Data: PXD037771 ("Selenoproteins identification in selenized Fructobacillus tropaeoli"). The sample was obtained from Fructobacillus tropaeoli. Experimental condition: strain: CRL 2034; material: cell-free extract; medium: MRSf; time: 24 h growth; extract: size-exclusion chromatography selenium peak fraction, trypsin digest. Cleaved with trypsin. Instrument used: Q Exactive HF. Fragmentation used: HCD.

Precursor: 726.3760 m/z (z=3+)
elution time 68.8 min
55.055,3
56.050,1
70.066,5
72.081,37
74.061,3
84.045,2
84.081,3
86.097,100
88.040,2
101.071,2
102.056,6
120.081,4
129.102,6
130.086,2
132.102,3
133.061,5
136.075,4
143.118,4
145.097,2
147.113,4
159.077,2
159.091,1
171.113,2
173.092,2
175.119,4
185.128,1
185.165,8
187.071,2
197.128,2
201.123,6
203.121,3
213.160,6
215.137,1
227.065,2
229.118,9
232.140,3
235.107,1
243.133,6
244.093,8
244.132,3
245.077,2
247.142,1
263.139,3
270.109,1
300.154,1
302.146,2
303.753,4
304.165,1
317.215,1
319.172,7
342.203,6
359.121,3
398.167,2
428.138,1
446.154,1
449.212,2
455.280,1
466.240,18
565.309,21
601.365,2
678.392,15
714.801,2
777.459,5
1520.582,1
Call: DQDSIDKADELGLVLVFSGR
Certainty: 0.99
PTMs: none
Formula: C94H153N25O34
Calculated mass: 2176.1012 Da
Intensity explained: 80%
Protein match: Bifunctional purine biosynthesis protein PurH (purH, A0A3F3H2U7)
Position in protein: 484-503
Neutral mass: 2176.106 Da
Order taken from the database: D1-Q2, I5-L13
Fragment ions: [(72.081, "Imm-V"), (84.045, "Imm-E-H2O"), (84.081, "Imm-K-NH3"), (86.097, "Imm-L/I"), (88.040, "a1"), (101.071, "Imm-Q"), (102.056, "Imm-E"), (120.081, "Imm-F"), (143.118, "int. LG-CO"), (159.077, "int. AD-CO"), (171.113, "int. LG"), (175.119, "y1"), (185.165, "int. LV-CO"), (187.071, "int. AD"), (201.123, "int. SI"), (213.160, "int. LV"), (215.137, "int. EL-CO"), (227.065, "b2-NH3"), (229.118, "int. ID"), (232.140, "y2"), (235.107, "int. FS"), (243.133, "int. EL"), (244.093, "b2"), (245.077, "int. DE"), (247.142, "int. VF"), (300.154, "int. ELG"), (302.146, "y3-NH3"), (319.172, "y3"), (359.121, "b3"), (428.138, "b4-H2O"), (446.154, "b4"), (449.212, "y4-NH3"), (466.240, "y4"), (565.309, "y5"), (678.392, "y6"), (777.459, "y7")]